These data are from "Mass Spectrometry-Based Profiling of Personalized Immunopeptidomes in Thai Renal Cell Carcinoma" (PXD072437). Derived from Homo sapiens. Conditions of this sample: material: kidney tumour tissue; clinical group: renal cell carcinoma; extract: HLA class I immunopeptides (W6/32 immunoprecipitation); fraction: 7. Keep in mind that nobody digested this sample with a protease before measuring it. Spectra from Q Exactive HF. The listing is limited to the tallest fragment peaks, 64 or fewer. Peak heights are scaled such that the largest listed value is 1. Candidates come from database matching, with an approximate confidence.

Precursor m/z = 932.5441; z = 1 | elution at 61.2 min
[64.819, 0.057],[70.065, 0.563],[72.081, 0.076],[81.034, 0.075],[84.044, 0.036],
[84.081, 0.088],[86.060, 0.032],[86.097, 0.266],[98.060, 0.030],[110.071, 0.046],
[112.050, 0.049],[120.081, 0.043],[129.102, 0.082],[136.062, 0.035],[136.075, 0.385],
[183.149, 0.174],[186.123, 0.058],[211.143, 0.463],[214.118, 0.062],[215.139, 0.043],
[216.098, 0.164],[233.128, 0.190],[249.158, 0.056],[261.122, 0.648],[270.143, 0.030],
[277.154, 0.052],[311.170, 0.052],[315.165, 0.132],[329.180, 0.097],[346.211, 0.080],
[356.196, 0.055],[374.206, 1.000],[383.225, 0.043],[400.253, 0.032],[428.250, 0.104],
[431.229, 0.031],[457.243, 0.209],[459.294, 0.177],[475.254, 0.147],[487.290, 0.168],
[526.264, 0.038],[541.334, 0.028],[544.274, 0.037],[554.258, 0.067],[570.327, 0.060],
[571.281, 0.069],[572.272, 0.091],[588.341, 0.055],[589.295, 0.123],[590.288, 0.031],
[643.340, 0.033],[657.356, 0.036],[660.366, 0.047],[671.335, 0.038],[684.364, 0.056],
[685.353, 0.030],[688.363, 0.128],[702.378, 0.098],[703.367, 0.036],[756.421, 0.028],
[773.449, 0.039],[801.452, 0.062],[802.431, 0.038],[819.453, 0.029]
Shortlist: {"IPYITNVL": 0.99}
Modifications: none | Elemental formula: C45H73N9O12 | Monoisotopic mass: 931.5379 Da | Precursor error: -1.1 ppm | Protein match: Clathrin heavy chain 1 (CLTC, Q00610) | Residues: 335-342 | Observed mass: 931.537 Da | Residues whose order the peaks leave open: none
Explained peaks: 819.453 [y7], 211.143 [b2], 374.206 [b3], 487.290 [b4], 588.341 [b5], 702.378 [b6], 801.452 [b7], 428.250 [y4-H2O], 541.334 [y5-H2O], 802.431 [y7-NH3], 570.327 [b5-H2O], 684.364 [b6-H2O], 685.353 [b6-NH3], 183.149 [a2], 346.211 [a3], 459.294 [a4], 773.449 [a7], 186.123 [int(NV-CO)], 214.118 [int(NV)], 215.139 [int(IT)], 216.098 [int(TN)], 233.128 [int(PY-CO)], 249.158 [int(YI-CO)], 261.122 [int(PY)], 277.154 [int(YI)], 311.170 [int(ITN-H2O)], 315.165 [int(TNV)], 329.180 [int(ITN)], 475.254 [int(PYIT)], 589.295 [int(PYITN)], 688.363 [int(PYITNV)], 70.065 [P immonium], 72.081 [V immonium], 86.097 [L/I immonium], 136.075 [Y immonium]